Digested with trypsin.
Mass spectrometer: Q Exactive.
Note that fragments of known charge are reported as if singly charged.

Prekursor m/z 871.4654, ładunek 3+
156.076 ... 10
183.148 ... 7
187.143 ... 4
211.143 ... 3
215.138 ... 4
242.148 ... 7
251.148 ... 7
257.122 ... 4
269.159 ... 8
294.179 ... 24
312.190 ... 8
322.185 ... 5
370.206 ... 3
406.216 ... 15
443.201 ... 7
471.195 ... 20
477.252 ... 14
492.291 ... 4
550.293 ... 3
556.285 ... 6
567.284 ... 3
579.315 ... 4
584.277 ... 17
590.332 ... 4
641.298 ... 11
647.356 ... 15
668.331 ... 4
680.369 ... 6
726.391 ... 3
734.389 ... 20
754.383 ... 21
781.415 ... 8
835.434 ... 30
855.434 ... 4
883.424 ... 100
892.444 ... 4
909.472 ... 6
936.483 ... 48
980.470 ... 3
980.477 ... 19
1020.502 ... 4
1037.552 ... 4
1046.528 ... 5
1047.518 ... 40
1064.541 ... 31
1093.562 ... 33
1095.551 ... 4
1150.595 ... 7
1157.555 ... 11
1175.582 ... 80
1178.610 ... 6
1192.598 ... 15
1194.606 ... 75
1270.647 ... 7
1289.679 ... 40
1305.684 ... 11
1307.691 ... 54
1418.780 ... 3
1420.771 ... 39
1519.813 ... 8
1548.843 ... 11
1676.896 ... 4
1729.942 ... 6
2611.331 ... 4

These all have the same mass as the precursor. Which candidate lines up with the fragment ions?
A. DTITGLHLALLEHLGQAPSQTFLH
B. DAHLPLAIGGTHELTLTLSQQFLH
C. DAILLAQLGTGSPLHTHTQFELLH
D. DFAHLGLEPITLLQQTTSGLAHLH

Option D.

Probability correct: 99%
Fragment assignments: y1 at 156.076, int. PI-CO at 183.148, int. IT-CO at 187.143, int. PI at 211.143, int. IT at 215.138, int. LQ at 242.148, y2-H2O at 251.148, int. QQ at 257.122, y2 at 269.159, int. PIT-H2O at 294.179, int. PIT at 312.190, int. AHL at 322.185, int. LQQ at 370.206, y3 at 406.216, a4 at 443.201, b4 at 471.195, y4 at 477.252, a5 at 556.285, b5 at 584.277, y5 at 590.332, b6 at 641.298, y6 at 647.356, a7 at 726.391, y7 at 734.389, b7 at 754.383, y8 at 835.434, a8 at 855.434, b8 at 883.424, y9 at 936.483, b9 at 980.477, y10-H2O at 1046.528, y10-NH3 at 1047.518, y10 at 1064.541, b10 at 1093.562, y11-NH3 at 1175.582, y11 at 1192.598, b11 at 1194.606, b12-H2O at 1289.679, y12 at 1305.684, b12 at 1307.691, b13 at 1420.771, y14 at 1519.813, b14 at 1548.843, b15 at 1676.896, y16 at 1729.942